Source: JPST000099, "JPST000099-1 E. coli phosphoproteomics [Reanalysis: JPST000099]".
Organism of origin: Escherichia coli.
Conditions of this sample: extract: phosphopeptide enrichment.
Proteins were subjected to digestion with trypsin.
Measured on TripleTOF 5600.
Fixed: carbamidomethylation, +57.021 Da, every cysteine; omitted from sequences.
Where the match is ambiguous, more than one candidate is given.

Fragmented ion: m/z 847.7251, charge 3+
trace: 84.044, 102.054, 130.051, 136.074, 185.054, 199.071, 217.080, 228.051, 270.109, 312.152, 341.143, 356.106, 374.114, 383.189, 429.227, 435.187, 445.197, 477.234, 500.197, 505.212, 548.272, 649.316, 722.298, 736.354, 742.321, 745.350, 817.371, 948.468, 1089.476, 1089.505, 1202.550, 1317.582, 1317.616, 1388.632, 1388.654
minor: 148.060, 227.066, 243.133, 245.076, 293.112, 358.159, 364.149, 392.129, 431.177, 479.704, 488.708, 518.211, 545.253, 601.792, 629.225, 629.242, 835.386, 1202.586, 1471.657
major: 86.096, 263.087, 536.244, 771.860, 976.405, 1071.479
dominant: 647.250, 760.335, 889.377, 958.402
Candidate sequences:
* (me2)-ASDESELESLLDATAYEALLEDE	very likely
Modifications: dimethylation on the N-terminus; Elemental formula: C108H169N23O47; Calculated monoisotopic mass: 2540.1541 Da; Share of listed intensity explained: 73%; Taxon: Escherichia coli; Measured neutral mass: 2540.153 Da; Order not fixed by the main ion series: A1-E4, T14-L19
Fragment assignments:
84.04  E-H2O immonium
86.10  L/I immonium
102.05  E immonium
130.05  y1-H2O
136.07  Y immonium
148.06  y1
199.07  internal ES-H2O
217.08  internal ES
243.13  internal EL
245.08  y2-H2O
263.09  y2
293.11  internal YE
358.16  internal LED
364.15  internal AYE
374.11  y3-H2O
392.13  y3
431.18  b4
435.19  internal AYEA
477.23  internal YEAL
500.20  b5-H2O
505.21  y4
518.21  b5
629.24  b6-H2O
647.25  b6
742.32  b7-H2O
760.34  b7
889.38  b8
958.40  b9-H2O
976.41  b9
1071.48  b10-H2O
1089.51  b10
1202.59  b11
1317.62  b12
1388.63  b13
1471.66  b14-H2O